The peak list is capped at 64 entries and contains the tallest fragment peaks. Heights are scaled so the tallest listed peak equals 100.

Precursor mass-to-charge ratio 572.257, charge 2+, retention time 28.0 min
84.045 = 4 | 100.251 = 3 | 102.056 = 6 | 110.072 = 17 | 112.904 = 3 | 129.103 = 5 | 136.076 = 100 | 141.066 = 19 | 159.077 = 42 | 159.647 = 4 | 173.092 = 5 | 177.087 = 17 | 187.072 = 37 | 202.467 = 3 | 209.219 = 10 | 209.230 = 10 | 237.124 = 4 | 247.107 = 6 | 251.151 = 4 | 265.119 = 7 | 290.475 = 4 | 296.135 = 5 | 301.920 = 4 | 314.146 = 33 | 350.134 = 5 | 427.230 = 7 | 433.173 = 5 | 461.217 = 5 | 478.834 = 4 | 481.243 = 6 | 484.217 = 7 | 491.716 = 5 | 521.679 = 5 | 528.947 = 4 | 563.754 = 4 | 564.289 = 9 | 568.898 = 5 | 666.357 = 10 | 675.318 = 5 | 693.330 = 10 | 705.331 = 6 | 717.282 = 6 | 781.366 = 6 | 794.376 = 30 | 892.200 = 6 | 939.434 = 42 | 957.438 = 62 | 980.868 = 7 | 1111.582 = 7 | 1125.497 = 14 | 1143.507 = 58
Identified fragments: 177.087 y2 +SA, 314.146 y3 +H, 427.230 y4 +L, 564.289 y5 +H, 693.330 y6 +E, 794.376 y7 +T, 957.438 y8 +Y, 187.072 b2 +GE, 350.134 b3 +Y, 717.282 b6 +TEH, 484.217 b8^2+ +LH, 296.135 y3-H2O, 675.318 y6-H2O, 939.434 y8-H2O, 433.173 b4-H2O, 159.077 a2, 1143.507 parent, 237.124 internal-YT-CO, 247.107 internal-YT-H2O, 251.151 internal-HL, 265.119 internal-YT, 481.243 internal-TEHL, 84.045 imm E-H2O, 102.056 imm E, 110.072 imm H, 136.076 imm Y
Shortlist:
1) GEYTEHLHSA (almost certain)
Chemical formula: C49H70N14O18 | Bond coverage: 7 of 9 | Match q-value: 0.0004

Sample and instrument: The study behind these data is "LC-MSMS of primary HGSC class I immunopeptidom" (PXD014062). The sample was prepared from Homo sapiens. Which protease was used? None; the peptides were measured undigested. Note that the instrument was Q Exactive HF.